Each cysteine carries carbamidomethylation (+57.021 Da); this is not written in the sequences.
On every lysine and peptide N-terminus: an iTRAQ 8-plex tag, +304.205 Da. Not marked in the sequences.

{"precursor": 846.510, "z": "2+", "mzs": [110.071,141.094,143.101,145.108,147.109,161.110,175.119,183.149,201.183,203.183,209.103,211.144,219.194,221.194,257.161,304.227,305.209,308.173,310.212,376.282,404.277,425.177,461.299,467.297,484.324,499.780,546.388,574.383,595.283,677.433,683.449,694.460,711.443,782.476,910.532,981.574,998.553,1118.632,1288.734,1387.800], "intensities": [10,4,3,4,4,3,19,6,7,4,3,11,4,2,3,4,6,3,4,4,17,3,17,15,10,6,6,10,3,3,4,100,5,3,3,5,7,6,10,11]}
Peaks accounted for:
175.119,y1 +R
484.324,y4 +PLV
694.460,y6 +PL
910.532,y8 +TD
981.574,y9 +A
1118.632,y10 +H
1288.734,y12 +GL
404.277,b1 +V
461.299,b2 +G
574.383,b3 +L
711.443,b4 +H
782.476,b5 +A
998.553,b7 +TD
499.780,b7++
257.161,y2-NH3
467.297,y4-NH3
677.433,y6-NH3
376.282,a1
546.388,a3
683.449,a4
183.149,int(PL-CO)
209.103,int(HA)
211.144,int(PL)
308.173,int(GLH)
310.212,int(PLV)
425.177,int(HATD)
110.071,Imm-H
305.209,tag ion
Likeliest peptide: VGLHATDPLPLVR [0.99]
Elemental formula: C70[13C]7H130N21[15N]O20
Calculated monoisotopic mass: 1691.0037 Da
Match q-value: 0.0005
Taxon: Phaeodactylum tricornutum
Order not fixed by the main ion series: T6-D7, P8-L9, P10-V12

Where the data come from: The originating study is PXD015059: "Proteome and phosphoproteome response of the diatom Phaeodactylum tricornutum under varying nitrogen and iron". The origin of the sample is Phaeodactylum tricornutum. Proteolytic enzyme: trypsin. The instrument used was LTQ Orbitrap Velos.